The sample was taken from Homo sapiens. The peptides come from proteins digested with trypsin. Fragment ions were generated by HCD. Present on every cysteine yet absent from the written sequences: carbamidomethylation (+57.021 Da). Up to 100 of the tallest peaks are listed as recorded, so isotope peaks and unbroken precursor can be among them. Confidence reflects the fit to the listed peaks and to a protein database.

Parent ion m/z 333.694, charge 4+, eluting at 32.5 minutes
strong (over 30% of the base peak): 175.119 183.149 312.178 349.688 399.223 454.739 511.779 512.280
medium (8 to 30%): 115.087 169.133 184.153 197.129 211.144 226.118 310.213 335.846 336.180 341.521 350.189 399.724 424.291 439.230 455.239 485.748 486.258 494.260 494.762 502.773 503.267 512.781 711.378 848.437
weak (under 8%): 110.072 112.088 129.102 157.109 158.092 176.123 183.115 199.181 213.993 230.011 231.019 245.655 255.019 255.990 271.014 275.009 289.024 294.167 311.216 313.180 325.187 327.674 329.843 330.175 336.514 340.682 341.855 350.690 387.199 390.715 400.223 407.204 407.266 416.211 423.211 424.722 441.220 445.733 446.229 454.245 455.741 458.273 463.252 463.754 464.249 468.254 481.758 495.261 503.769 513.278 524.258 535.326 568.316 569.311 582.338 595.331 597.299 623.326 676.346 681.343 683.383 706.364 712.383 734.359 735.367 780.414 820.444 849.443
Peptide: VPIPQVTREHR (0.99)
Elemental formula: C58H98N20O16 | Explained intensity: 73% | Bonds covered: 8 of 10 | Protein match: Ribosome-recycling factor, mitochondrial (MRRF, Q96E11) | Location: 180-190 | Precursor neutral mass: 1330.747 Da | Order taken from the database: V1-P2, T7-R8
Explained peaks: 110.072 (immonium H), 112.088 (immonium R-NH3), 157.109 (y1-H2O+), 158.092 (y1-NH3+), 169.133 (a2+), 175.119 (y1+), 176.123 (y1+ M+1), 183.149 (internal-PI-CO), 184.153 (internal-PI-CO M+1), 197.129 (b2+), 211.144 (internal-PI), 226.118 (internal-PQ), 294.167 (y2-H2O+), 310.213 (b3+), 311.216 (b3+ M+1), 312.178 (y2+), 313.180 (y2+ M+1), 325.187 (internal-PQV), 340.682 (y5-H2O++), 341.521 (y8+++), 341.855 (y8+++ M+1), 349.688 (y5++), 350.189 (y5++ M+1), 350.690 (y5++ M+2), 387.199 (internal-TRE), 399.223 (y6++), 399.724 (y6++ M+1), 400.223 (y6++ M+2), 407.266 (b4+), 423.211 (y3-H2O+), 441.220 (y3+), 454.245 (y7-H2O++), 454.739 (y7-NH3++), 455.239 (y7-NH3++ M+1), 455.741 (y7-NH3++ M+2), 463.252 (y7++), 463.754 (y7++ M+1), 502.773 (y8-H2O++), 503.267 (y8-NH3++), 503.769 (y8-NH3++ M+1), 511.779 (y8++), 512.280 (y8++ M+1), 512.781 (y8++ M+2), 513.278 (y8++ M+3), 524.258 (internal-TREH), 535.326 (b5+), 568.316 (y9++), 582.338 (internal-PQVTR), 681.343 (y5-NH3+), 711.378 (internal-PQVTRE), 712.383 (internal-PQVTRE M+1), 780.414 (y6-NH3+)